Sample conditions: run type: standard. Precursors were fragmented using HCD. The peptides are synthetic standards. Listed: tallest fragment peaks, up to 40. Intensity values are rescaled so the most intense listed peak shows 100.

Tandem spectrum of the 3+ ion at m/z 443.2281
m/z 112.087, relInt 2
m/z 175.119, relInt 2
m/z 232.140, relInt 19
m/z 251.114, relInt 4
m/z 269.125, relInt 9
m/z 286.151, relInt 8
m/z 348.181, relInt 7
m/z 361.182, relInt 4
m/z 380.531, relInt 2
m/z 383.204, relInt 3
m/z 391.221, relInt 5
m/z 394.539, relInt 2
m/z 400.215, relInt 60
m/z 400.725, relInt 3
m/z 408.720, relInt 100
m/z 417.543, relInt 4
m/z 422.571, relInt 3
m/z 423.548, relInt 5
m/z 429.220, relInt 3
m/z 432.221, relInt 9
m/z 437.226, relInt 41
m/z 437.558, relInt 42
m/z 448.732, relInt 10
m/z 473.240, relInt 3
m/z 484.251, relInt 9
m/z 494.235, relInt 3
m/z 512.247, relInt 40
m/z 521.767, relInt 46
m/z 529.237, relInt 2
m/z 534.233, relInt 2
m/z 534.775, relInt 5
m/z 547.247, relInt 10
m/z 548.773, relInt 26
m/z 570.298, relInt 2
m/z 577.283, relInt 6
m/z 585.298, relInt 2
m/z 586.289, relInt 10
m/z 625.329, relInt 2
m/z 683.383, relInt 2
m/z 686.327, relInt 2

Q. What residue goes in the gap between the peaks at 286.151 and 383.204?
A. Spacing 97.053 -> proline (P), residue mass 97.053.

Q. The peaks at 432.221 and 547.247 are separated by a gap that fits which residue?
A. Observed difference: 115.026. Matching residue: aspartate (D). Residue mass: 115.027.

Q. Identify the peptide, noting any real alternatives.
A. ERPELRDAEGR - almost certain, 99%

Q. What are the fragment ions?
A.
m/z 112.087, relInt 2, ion immonium R-NH3
m/z 175.119, relInt 2, ion y1
m/z 232.140, relInt 19, ion y2
m/z 251.114, relInt 4, ion ?
m/z 269.125, relInt 9, ion b2-NH3
m/z 286.151, relInt 8, ion b2
m/z 348.181, relInt 7, ion y9(3+)
m/z 361.182, relInt 4, ion y3
m/z 380.531, relInt 2, ion ?
m/z 383.204, relInt 3, ion b3
m/z 391.221, relInt 5, ion b6(2+)
m/z 394.539, relInt 2, ion ?
m/z 400.215, relInt 60, ion y10(3+)
m/z 400.725, relInt 3, ion ?
m/z 408.720, relInt 100, ion y7(2+)
m/z 417.543, relInt 4, ion ?
m/z 422.571, relInt 3, ion ?
m/z 423.548, relInt 5, ion ?
m/z 429.220, relInt 3, ion ?
m/z 432.221, relInt 9, ion y4
m/z 437.226, relInt 41, ion parent-H2O(3+)
m/z 437.558, relInt 42, ion parent-NH3(3+)
m/z 448.732, relInt 10, ion b7(2+)
m/z 473.240, relInt 3, ion y8(2+)
m/z 484.251, relInt 9, ion b8(2+)
m/z 494.235, relInt 3, ion b4-H2O
m/z 512.247, relInt 40, ion b4
m/z 521.767, relInt 46, ion y9(2+)
m/z 529.237, relInt 2, ion y5-H2O
m/z 534.233, relInt 2, ion ?
m/z 534.775, relInt 5, ion ?
m/z 547.247, relInt 10, ion y5
m/z 548.773, relInt 26, ion b9(2+)
m/z 570.298, relInt 2, ion ?
m/z 577.283, relInt 6, ion b10(2+)
m/z 585.298, relInt 2, ion ?
m/z 586.289, relInt 10, ion ?
m/z 625.329, relInt 2, ion b5
m/z 683.383, relInt 2, ion ?
m/z 686.327, relInt 2, ion y6-NH3